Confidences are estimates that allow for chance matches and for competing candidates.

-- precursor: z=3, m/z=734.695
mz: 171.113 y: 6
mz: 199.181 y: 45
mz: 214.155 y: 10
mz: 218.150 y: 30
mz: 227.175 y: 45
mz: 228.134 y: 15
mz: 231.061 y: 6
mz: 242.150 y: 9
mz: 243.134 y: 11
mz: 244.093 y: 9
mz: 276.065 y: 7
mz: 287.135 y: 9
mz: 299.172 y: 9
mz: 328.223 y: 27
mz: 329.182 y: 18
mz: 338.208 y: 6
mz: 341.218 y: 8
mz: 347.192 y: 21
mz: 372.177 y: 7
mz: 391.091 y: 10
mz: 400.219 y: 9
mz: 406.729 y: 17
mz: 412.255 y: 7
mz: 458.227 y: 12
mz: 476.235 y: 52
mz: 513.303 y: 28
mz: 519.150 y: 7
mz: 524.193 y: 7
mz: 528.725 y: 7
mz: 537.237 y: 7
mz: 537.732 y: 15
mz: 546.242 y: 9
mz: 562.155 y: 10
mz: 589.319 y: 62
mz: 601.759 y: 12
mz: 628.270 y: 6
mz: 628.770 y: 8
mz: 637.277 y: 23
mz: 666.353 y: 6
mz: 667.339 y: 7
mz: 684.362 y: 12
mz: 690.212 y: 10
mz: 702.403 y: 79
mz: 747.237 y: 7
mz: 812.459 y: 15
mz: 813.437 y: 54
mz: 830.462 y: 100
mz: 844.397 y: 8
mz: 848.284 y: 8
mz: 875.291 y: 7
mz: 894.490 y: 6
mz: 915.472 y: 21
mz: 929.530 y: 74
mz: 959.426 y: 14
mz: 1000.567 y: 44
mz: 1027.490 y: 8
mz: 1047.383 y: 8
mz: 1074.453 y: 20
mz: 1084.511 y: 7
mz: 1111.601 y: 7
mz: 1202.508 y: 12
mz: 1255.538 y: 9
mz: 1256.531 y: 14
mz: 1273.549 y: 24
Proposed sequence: ILTGQGNC(cam)DDQAVQLIEEAK
Confidence: 99%
Other possibilities: none close
PTMs: carbamidomethylation on C8
Theoretical neutral mass: 2201.0634 Da
Share of listed intensity explained: 84%
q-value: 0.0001
Protein's organism: Synechocystis sp.
Measured neutral mass: 2201.063 Da
Order not fixed by the main ion series: G4-Q5, G6-N7, A19-K20
Explained peaks:
- y2, 218.150
- y3, 347.192
- y4, 476.235
- y5, 589.319
- y6, 702.403
- y7, 830.462
- y8, 929.530
- y9, 1000.567
- b2, 227.175
- b3, 328.223
- b5, 513.303
- b7, 684.362
- b8, 844.397
- b9, 959.426
- b10, 1074.453
- b11, 1202.508
- b12, 1273.549
- y3-H2O, 329.182
- y4-H2O, 458.227
- y7-H2O, 812.459
- y7-NH3, 813.437
- y7-H2O 2+, 406.729
- y10-NH3, 1111.601
- b7-H2O, 666.353
- b7-NH3, 667.339
- b12-H2O, 1255.538
- b12-NH3, 1256.531
- a2, 199.181
- internal AV, 171.113
- internal QL-CO, 214.155
- internal VQ, 228.134
- internal DD, 231.061
- internal QL, 242.150
- internal IE, 243.134
- internal DQ, 244.093
- internal C(cam)D, 276.065
- internal TGQ, 287.135
- internal QAV, 299.172
- internal VQL, 341.218
- internal IEE, 372.177
- internal C(cam)DD, 391.091
- internal LTGQ, 400.219
- internal AVQL, 412.255
- internal C(cam)DDQ, 519.150

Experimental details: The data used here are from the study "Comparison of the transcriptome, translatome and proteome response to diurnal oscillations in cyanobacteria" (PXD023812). Source species: Synechocystis sp. PCC 6803 substr. GT-I. Enzymatic digestion was performed using trypsin. MS2 spectra: HCD, acquired on Q Exactive HF.